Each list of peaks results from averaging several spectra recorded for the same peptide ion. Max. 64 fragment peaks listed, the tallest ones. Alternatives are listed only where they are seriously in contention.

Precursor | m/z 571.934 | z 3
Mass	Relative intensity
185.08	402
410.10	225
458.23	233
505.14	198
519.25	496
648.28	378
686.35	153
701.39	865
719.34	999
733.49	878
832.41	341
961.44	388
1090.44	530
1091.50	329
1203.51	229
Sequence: TFDM[Oxidation]IEEIAEKEDK (99%)
Chemical formula: C73H116N16O29S
Calculated monoisotopic mass: 1712.7815 Da
Backbone bonds with an ion: 8 of 13
Residues the ladder does not order: T1-F2, D3-M4, K11-K14
Explained peaks:
- 719.34: y6
- 733.49: y12(2+)
- 1090.44: y9
- 519.25: y4
- 961.44: y8
- 648.28: y5
- 832.41: y7
- 1091.50: y9 M+1
- 1203.51: y10

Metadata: Material from Zea mays was analysed. Which fragmentation method? HCD. Fragments were measured at unit resolution, so match them within 0.5 m/z.